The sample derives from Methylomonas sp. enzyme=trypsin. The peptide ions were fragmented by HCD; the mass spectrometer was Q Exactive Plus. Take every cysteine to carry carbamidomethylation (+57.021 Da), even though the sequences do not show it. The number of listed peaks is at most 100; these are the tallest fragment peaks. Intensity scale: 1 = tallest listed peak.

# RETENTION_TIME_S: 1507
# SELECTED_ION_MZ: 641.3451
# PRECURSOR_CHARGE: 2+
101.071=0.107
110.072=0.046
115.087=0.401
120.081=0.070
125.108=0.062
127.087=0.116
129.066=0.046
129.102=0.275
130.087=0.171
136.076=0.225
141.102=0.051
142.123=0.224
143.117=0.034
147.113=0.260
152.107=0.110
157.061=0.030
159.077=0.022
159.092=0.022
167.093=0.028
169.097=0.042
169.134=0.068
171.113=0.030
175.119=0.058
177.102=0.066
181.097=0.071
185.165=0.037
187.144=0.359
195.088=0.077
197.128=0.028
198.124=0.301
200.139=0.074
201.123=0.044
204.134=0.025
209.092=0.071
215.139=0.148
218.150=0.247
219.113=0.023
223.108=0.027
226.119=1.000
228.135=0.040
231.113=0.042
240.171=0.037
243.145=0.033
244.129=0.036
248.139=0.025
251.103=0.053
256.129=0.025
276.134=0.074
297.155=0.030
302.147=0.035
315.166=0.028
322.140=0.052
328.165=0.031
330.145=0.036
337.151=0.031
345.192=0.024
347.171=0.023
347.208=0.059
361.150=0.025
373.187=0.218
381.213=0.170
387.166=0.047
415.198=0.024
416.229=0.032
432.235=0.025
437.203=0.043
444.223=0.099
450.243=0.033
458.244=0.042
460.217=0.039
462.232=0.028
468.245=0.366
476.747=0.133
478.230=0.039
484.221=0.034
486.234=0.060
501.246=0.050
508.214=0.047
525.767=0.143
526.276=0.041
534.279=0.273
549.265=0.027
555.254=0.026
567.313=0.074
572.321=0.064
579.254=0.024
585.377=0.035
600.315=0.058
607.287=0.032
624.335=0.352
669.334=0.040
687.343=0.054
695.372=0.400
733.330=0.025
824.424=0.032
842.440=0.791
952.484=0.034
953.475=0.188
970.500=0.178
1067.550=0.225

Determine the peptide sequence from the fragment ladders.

A precursor at m/z 641.3451 with charge 2+ means a neutral mass of 1280.676 Da.

Beginning at water plus a proton (19.018), read the y ions from the C-terminus:
y1 147.113: +128.095 = K
y2 218.150: +71.037 = A
y3 381.213: +163.063 = Y
y4 468.245: +87.032 = S
y5 567.313: +99.068 = V
y6 624.335: +57.022 = G
y7 695.372: +71.037 = A
y8 842.440: +147.068 = F
y9 970.500: +128.060 = Q
y10 1067.550: +97.050 = P
The whole peptide (MH+) lies 214.13 above the last y ion, matching tentatively L/I + T, order unknown

Putting the steps together: [gap 214.13]PQFAGVSYAK. This is not a full sequence.

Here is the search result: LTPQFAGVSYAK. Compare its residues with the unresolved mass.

214.13 = LT (calculated 214.132)
Total: 1280.676 Da calculated, 1280.676 Da from the precursor.

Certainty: 0.99
Identified fragments: 226.12 is int. PQ; 842.44 is y8; 695.37 is y7; 468.25 is y4; 187.14 is a2; 624.34 is y6; 198.12 is int. PQ-28; 129.10 is y1-18; 534.28 is y10^2; 147.11 is y1; 218.15 is y2; 1067.55 is y10; 136.08 is Imm-Y; 373.19 is int. PQF; 953.48 is y9-17; 970.50 is y9; 130.09 is y1-17; 381.21 is y3; 215.14 is b2; 525.77 is y10-17^2; 476.75 is y9-18^2; 101.07 is Imm-Q; 444.22 is int. PQFA; 567.31 is y5; 200.14 is y2-18; 276.13 is int. QF; 120.08 is Imm-F; 600.32 is int. PQFAGV; 251.10 is int. SY; 322.14 is int. SYA; 501.25 is int. PQFAG; 129.07 is int. AG; 201.12 is y2-17; 228.14 is int. AGV; 244.13 is int. GVS; 952.48 is y9-18; 824.42 is y8-18; 197.13 is b2-18; 315.17 is int. AGVS; 223.11 is int. SY-28; 248.14 is int. QF-28; 219.11 is int. FA; 347.17 is int. QFA